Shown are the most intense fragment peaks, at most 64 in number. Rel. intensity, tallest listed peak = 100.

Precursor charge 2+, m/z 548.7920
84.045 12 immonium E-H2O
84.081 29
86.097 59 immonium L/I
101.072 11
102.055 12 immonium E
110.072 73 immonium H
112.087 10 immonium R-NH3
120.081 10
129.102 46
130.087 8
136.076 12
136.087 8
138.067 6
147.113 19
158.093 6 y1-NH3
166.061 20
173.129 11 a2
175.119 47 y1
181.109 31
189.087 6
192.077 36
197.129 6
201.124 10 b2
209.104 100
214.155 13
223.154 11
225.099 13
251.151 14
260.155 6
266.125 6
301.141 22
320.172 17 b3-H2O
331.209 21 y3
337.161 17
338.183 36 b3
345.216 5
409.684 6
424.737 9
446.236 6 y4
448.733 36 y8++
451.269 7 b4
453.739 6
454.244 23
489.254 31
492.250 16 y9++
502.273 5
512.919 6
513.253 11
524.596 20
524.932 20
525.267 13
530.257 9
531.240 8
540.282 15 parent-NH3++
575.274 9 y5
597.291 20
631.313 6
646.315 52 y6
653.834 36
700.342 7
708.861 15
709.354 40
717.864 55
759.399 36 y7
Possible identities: {"LSHIAEDVGR": "secure"}
PTMs: none
Molecular formula: C46H77N15O16
Error: +2.0 ppm
Intensity explained: 38%
Backbone bonds with an ion: 8 of 9
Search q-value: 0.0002
Neutral mass: 1095.569 Da

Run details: Species in the dataset: Homo sapiens and Mus musculus. Cleaved with trypsin. Acquisition instrument: Q Exactive.